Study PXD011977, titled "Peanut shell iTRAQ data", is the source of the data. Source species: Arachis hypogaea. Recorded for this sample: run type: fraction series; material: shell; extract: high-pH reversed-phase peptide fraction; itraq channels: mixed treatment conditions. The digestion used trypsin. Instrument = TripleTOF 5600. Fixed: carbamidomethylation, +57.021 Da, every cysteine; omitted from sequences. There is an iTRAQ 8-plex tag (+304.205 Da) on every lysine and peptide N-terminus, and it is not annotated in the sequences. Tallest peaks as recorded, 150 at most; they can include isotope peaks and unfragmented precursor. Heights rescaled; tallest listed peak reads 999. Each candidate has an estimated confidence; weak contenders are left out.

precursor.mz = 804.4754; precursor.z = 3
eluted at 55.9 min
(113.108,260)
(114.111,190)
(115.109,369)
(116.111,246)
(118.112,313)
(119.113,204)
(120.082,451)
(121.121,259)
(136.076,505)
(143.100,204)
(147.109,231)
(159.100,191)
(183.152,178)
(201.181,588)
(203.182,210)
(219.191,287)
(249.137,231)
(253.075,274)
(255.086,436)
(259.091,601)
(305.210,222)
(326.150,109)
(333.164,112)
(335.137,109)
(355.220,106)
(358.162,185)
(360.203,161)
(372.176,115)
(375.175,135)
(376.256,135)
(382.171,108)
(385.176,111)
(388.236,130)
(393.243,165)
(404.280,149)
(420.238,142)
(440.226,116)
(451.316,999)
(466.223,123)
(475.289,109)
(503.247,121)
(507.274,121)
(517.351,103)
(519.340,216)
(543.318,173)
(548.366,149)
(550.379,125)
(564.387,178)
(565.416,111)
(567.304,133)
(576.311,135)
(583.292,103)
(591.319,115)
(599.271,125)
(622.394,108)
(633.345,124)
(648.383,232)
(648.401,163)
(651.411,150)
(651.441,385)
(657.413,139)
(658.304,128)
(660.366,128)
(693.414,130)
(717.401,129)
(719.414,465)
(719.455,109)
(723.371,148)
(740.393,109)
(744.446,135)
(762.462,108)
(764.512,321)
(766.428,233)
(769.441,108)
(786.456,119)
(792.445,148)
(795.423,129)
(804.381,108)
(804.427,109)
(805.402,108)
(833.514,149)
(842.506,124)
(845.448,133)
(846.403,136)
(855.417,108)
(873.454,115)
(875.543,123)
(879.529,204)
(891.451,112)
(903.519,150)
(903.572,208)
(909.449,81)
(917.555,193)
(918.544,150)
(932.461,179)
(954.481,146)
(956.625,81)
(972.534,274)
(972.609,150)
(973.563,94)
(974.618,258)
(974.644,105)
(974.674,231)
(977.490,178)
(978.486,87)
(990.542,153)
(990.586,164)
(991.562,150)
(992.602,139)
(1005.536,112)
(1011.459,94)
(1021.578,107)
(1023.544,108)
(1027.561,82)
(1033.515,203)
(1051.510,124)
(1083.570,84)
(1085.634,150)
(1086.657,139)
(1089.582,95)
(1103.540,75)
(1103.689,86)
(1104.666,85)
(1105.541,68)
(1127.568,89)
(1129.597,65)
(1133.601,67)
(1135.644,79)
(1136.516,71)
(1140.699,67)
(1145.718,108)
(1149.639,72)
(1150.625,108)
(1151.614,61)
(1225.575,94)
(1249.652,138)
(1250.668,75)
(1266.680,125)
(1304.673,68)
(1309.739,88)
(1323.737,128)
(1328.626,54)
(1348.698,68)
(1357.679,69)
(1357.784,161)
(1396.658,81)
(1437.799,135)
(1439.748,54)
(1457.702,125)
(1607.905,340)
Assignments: 451.316 = y1 +K, 651.441 = y3 +SL, 764.512 = y4 +L, 974.674 = y6 +PI, 1145.718 = y8 +GN, 519.340 = b2 +TI, 648.383 = b3 +E, 719.414 = b4 +A, 990.586 = b7 +LAS, 1323.737 = b10 +LYG, 1437.799 = b11 +N, 956.625 = y6-H2O, 1085.634 = b8-H2O, 136.076 = immonium Y, 305.210 = cleaved tag, 113.108 = reporter, 114.111 = reporter, 115.109 = reporter, 116.111 = reporter, 118.112 = reporter, 119.113 = reporter, 121.121 = reporter
Top candidate: TIEALASLYGNPILSLK
P(correct): 0.99
Calculated monoisotopic mass: 2410.4297 Da; Error: -10.5 ppm; Intensity explained: 25%; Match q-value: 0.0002; Precursor neutral mass: 2410.404 Da; Residues the ladder does not order: T1-I2, L5-S7, L8-Y9, P12-I13, S15-L16